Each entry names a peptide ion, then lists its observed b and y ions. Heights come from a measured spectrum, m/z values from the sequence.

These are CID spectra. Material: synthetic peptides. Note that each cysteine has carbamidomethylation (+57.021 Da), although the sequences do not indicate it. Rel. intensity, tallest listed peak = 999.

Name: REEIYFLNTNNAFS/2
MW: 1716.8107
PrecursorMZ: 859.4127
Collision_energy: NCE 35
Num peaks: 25
253.118 20 y2
286.151 10 b2
415.194 70 b3
438.198 10 y4
528.278 220 b4
552.241 30 y5
583.796 30 b9 2+
640.817 20 b10 2+
653.289 100 y6
691.341 490 b5
697.839 160 b11 2+
733.357 999 b12 2+
767.332 330 y7
806.891 859 b13 2+
838.409 420 b6
880.416 160 y8
951.493 829 b7
1027.484 260 y9
1065.536 310 b8
1166.584 120 b9
1190.548 160 y10
1280.627 90 b10
1303.632 20 y11
1394.670 80 b11
1465.707 180 b12

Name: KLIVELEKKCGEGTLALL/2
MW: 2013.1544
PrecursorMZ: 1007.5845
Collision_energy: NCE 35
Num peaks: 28
355.270 20 b3
454.339 40 b4
583.381 50 b5
696.465 80 b6
714.400 20 b12 2+
742.911 10 b13 2+
773.440 10 y8
793.435 40 b14 2+
825.508 150 b7
830.453 20 y15 2+
849.977 200 b15 2+
885.495 500 b16 2+
886.995 80 y16 2+
933.471 240 y9
942.037 999 b17 2+
943.537 709 y17 2+
953.603 120 b8
1061.566 100 y10
1081.698 80 b9
1189.661 110 y11
1241.729 40 b10
1298.750 30 b11
1318.703 60 y12
1427.793 80 b12
1431.788 60 y13
1484.814 10 b13
1560.830 40 y14
1659.899 20 y15

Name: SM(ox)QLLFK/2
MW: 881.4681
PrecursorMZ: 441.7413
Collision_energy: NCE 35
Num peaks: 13
147.113 110 y1
235.075 240 b2
260.678 20 y4 2+
294.181 569 y2
363.133 110 b3
398.225 190 y6 2+
407.265 320 y3
476.217 180 b4
520.349 190 y4
589.301 250 b5
648.408 999 y5
736.370 220 b6
795.443 20 y6

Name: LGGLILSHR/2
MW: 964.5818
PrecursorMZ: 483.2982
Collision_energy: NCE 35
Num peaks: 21
171.113 50 b2
175.119 90 y1
228.134 210 b3
256.651 10 y4 2+
312.178 80 y2
313.193 420 y5 2+
341.218 350 b4
369.735 60 y6 2+
396.242 10 b8 2+
398.245 360 y7 2+
399.210 549 y3
426.756 539 y8 2+
454.302 330 b5
512.294 999 y4
567.386 90 b6
625.378 749 y5
654.419 20 b7
738.462 50 y6
791.477 60 b8
795.484 70 y7
852.505 60 y8

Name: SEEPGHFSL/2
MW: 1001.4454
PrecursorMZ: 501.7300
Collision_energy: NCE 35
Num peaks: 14
217.082 539 b2
219.134 20 y2
329.171 20 y6 2+
346.124 400 b3
366.202 40 y3
393.693 40 y7 2+
436.183 110 b8 2+
458.214 20 y8 2+
560.283 20 y5
637.258 80 b6
657.336 999 y6
784.326 40 b7
786.378 519 y7
871.358 90 b8

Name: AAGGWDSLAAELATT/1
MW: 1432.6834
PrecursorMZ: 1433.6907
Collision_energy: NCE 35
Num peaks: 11
558.231 30 b6
758.347 100 b8
829.384 150 b9
876.467 20 y9
900.421 150 b10
1029.464 350 b11
1142.548 769 b12
1177.573 70 y11
1213.585 999 b13
1291.616 30 y13
1314.632 629 b14

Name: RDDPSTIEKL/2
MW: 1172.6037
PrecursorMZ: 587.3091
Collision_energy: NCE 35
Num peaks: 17
260.197 100 y2
272.135 50 b2
387.162 999 b3
389.239 70 y3
457.714 220 b8 2+
484.215 20 b4
502.324 30 y4
509.259 40 y9 2+
521.762 30 b9 2+
571.247 60 b5
603.371 20 y5
672.295 140 b6
785.379 450 b7
787.456 839 y7
902.483 40 y8
914.421 909 b8
1042.516 60 b9